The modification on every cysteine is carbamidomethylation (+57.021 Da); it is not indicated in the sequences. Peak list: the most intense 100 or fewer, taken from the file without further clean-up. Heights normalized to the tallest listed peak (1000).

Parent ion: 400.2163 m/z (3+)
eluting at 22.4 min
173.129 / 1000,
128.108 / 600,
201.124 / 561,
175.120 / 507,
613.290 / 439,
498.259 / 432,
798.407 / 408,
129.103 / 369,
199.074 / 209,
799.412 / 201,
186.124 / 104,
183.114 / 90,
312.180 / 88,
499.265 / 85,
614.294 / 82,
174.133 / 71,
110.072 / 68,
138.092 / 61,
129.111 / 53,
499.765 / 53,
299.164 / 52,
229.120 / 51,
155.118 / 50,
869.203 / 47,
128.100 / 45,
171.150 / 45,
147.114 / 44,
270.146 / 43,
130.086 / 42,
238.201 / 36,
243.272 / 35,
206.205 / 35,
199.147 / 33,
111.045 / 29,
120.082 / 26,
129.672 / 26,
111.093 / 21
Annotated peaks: 175.120 = y1 +R, 312.180 = y2 +H, 498.259 = y3 +W, 613.290 = y4 +D, 798.407 = y6 +GK, 201.124 = b2 +VT, 183.114 = b2-H2O, 270.146 = b3-H2O, 173.129 = a2, 186.124 = int(GK), 110.072 = H immonium, 174.133 = a2 iso1, 499.265 = y3 iso1, 614.294 = y4 iso1, 799.412 = y6 iso1
Sequence: VTSLGKDWHR (prob. 99%)
Modified residues: none | Chemical formula: C53H83N17O15 | Calculated monoisotopic mass: 1197.6255 Da | Matched intensity: 68% | Cleavages seen: 6 of 9 | Residues the ladder does not order: V1-T2, S3-L4, G5-K6

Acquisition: Species: Homo sapiens. Digest: trypsin. Fragmentation used: HCD.